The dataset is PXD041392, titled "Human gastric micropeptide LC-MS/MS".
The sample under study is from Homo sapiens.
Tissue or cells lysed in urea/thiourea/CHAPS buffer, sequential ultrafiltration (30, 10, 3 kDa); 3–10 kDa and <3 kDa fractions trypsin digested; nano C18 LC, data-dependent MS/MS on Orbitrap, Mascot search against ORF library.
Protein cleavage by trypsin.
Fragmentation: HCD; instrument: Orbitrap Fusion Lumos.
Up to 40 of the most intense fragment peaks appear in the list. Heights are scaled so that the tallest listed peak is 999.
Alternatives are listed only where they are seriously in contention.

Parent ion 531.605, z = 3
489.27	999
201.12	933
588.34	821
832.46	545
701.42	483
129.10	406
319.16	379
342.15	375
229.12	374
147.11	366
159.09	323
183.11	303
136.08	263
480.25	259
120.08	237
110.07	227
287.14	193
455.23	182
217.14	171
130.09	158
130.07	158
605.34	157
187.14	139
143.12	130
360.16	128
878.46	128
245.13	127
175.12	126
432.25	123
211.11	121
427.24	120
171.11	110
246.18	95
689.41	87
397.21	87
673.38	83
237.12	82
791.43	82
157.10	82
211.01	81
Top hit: RWHWSSGSLVSYK (confidence 0.90)
Elemental formula: C74H105N21O19
Calculated monoisotopic mass: 1591.7896 Da
Matched intensity: 22%
Order taken from the database: R1-H3, W4-V10, S11-Y12
Assigned peaks:
489.27	999 <unknown>
201.12	933 <unknown>
588.34	821 <unknown>
832.46	545 <unknown>
701.42	483 <unknown>
129.10	406 <y1-H2O>
319.16	379 <unknown>
342.15	375 <unknown>
229.12	374 <unknown>
147.11	366 <y1>
159.09	323 <immonium W>
183.11	303 <unknown>
136.08	263 <immonium Y>
480.25	259 <b3>
120.08	237 <unknown>
110.07	227 <immonium H>
287.14	193 <unknown>
455.23	182 <y9-H2O++>
217.14	171 <unknown>
130.09	158 <y1-NH3>
130.07	158 <unknown>
605.34	157 <unknown>
187.14	139 <unknown>
143.12	130 <unknown>
360.16	128 <unknown>
878.46	128 <unknown>
245.13	127 <unknown>
175.12	126 <unknown>
432.25	123 <unknown>
211.11	121 <unknown>
427.24	120 <unknown>
171.11	110 <unknown>
246.18	95 <unknown>
689.41	87 <unknown>
397.21	87 <y3>
673.38	83 <unknown>
237.12	82 <unknown>
791.43	82 <unknown>
157.10	82 <unknown>
211.01	81 <unknown>